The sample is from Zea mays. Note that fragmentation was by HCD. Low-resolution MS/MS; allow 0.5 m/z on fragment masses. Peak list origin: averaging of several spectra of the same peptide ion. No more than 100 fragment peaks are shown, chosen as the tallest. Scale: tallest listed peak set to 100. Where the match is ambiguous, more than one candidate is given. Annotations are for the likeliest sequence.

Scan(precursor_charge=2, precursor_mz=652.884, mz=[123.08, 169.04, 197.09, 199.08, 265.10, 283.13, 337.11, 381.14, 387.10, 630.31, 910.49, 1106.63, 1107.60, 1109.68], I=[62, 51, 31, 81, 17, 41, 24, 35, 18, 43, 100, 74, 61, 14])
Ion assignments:
630.31: y5
1106.63: y9
199.08: b2 +VV
387.10: y3-NH3
1107.60: y9 13C
Putative peptide: VVFDTLLLAWK
Probability correct: 60%
Close rivals: none close